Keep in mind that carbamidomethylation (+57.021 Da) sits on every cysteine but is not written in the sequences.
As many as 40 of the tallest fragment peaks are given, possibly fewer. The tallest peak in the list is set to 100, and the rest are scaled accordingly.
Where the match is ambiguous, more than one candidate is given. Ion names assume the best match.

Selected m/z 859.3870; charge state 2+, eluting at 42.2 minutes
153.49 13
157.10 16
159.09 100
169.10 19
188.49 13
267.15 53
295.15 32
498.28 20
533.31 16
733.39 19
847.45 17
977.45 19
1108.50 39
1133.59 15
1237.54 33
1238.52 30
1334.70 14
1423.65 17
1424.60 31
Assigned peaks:
ion	m/z
y4	533.31
y6	733.39
y8	977.45
y9	1108.50
y10	1237.54
b2	295.15
a2	267.15
imm W	159.09
Assignment: FFWEMDEAESWIK
Confidence: high
Modified residues: none; Calculated monoisotopic mass: 1716.7494 Da; Mass error: +5.8 ppm; Explained intensity: 60%; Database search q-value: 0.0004; Measured neutral mass: 1716.759 Da

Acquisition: Sample details: organism: Plasmodium falciparum; strain: NF54; extract: streptavidin pull-down of biotinylated proteins; method: nanoLC-MS/MS Orbitrap Exploris 480 DDA positive mode. The proteins underwent trypsin digestion. How were the ions fragmented? By HCD.